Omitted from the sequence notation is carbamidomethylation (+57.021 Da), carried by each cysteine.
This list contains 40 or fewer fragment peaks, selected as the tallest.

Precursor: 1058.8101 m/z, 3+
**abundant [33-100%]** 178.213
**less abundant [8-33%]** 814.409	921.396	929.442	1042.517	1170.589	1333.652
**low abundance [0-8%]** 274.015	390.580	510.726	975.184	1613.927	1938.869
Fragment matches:
814.409  y5+
929.442  y6+ +D
1042.517  y7+ +L
1170.589  y9+ +GA
1333.652  y10+ +Y
Proposed sequence: TPYTMSYGDSLYYNNAYGALDAYYK(gg)R (low)
Precursor neutral mass: 3173.408 Da

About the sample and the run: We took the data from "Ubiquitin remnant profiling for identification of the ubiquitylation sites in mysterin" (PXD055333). Sample from Homo sapiens. Recorded for this sample: strain: HEK293T; material: cells; genotype: mysterin RING finger and ATPase mutant (H4014N/K2426A/K2775A) overexpression; extract: K-ε-GG ubiquitin remnant peptide enrichment. Peptides were generated by digestion with trypsin. Run on Orbitrap Fusion Lumos, fragmented with HCD.